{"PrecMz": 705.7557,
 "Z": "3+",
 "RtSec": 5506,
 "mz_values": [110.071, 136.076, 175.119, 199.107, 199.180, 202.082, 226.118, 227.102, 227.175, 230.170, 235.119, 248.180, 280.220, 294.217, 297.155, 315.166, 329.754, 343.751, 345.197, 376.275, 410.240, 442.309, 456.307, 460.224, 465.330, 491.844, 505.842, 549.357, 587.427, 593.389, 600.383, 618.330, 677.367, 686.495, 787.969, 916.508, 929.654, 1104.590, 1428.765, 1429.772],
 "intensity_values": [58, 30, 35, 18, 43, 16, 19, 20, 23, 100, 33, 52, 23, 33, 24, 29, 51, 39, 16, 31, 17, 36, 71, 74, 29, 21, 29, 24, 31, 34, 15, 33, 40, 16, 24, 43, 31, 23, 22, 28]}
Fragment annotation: [(230.170, "whole tag"), (199.180, "a2"), (593.389, "y7^2+"), (929.654, "y4"), (376.275, "y1"), (136.076, "immonium Y"), (465.330, "y4^2+"), (787.969, "y10^2+"), (227.175, "b2"), (410.240, "b4-H2O")]
Rank 1: LINSLYPEGQAPVK[+229.1629]K[+229.1629]
Assignment confidence: good
Could also be: none found
Calculated monoisotopic mass: 2114.2505 Da | Share of listed intensity explained: 27% | Bonds covered: 5 of 14 | Protein match: Transgelin-2 (Tagln2, Q9WVA4) | Organism: Mus musculus | Precursor neutral mass: 2114.245 Da

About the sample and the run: Taxonomy: Mus musculus. Recorded for this sample: material: primary lung fibroblasts; tmt channels: control, hypoosmotic, hyperosmotic, low temperature, high temperature (duplicates) mixed in one run. Digestion protease: trypsin. How were the spectra acquired? On Q Exactive, using HCD.